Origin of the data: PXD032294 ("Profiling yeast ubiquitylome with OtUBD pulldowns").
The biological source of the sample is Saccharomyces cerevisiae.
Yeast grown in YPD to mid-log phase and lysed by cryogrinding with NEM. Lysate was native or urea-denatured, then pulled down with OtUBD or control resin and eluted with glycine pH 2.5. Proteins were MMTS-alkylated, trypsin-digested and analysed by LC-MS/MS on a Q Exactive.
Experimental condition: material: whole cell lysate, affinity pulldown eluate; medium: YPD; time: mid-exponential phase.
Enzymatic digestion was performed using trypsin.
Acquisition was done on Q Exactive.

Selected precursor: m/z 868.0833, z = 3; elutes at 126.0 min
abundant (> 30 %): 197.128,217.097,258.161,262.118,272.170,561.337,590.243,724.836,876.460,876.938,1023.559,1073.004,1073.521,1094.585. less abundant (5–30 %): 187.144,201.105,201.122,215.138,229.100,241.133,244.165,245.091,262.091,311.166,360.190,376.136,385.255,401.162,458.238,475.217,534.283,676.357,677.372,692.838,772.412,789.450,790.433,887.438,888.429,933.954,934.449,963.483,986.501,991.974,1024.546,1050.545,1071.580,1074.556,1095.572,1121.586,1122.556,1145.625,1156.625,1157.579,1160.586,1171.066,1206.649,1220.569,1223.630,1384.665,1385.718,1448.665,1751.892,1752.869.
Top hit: FNPVYDDPSTDKEAFSLDSSVIR
Certainty: high, 99%
Mods: none
Elemental formula: C115H172N28O41
Monoisotopic mass: 2601.2235 Da
Error: +1.8 ppm
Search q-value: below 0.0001
Measured neutral mass: 2601.228 Da
Marked peaks:
m/z 245.09: b2-NH3
m/z 262.12: b2
m/z 272.17: y5-H2O++
m/z 360.19: internal-PVY
m/z 458.24: b4
m/z 475.22: internal-PVYD
m/z 561.34: y5
m/z 590.24: internal-PVYDD
m/z 676.36: y6
m/z 772.41: y7-NH3
m/z 789.45: y7
m/z 876.46: y16++
m/z 933.95: y17++
m/z 934.45: y17++ 13C
m/z 1023.56: y9
m/z 1073.00: y19++
m/z 1094.59: y10
m/z 1122.56: y20++
m/z 1171.07: y21++
m/z 1223.63: y11
m/z 1751.89: y16